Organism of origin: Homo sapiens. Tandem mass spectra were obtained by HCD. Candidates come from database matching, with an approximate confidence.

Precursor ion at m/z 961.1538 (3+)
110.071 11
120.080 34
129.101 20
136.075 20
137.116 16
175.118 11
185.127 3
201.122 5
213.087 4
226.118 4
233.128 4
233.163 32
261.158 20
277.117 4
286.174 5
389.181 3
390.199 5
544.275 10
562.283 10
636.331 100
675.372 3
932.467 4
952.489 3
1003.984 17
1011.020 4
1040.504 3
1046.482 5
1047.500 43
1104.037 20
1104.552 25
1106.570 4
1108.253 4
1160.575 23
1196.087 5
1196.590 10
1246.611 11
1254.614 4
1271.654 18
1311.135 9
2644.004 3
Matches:
* LFETALLSSGFSLEDPQTHSNRIYR: strong
PTMs: none
Chemical formula: C128H197N35O41
Calculated monoisotopic mass: 2880.4406 Da
Mass error: -0.4 ppm
Protein: Heat shock protein HSP 90-beta (HSP90AB1, P08238)
Location: 658-682
Species: Homo sapiens
Observed mass: 2880.440 Da
Stretches of unproven order: L1-F2, S9-D15, P16-Y24
Marked peaks:
110.071 11 immonium H
120.080 34 immonium F
129.101 20 ?
136.075 20 immonium Y
137.116 16 ?
175.118 11 y1
185.127 3 int. AL
201.122 5 int. LS
213.087 4 int. DP
226.118 4 int. PQ
233.128 4 ?
233.163 32 a2
261.158 20 b2
277.117 4 int. FE
286.174 5 int. TAL
389.181 3 ?
390.199 5 b3
544.275 10 b5-H2O
562.283 10 b5
636.331 100 y10++
675.372 3 b6
932.467 4 ?
952.489 3 ?
1003.984 17 y17++
1011.020 4 ?
1040.504 3 ?
1046.482 5 ?
1047.500 43 y18++
1104.037 20 y19++
1104.552 25 ?
1106.570 4 ?
1108.253 4 ?
1160.575 23 y20++
1196.087 5 y21++
1196.590 10 y21++ M+1
1246.611 11 y22++
1254.614 4 y10-NH3
1271.654 18 y10
1311.135 9 y23++
2644.004 3 ?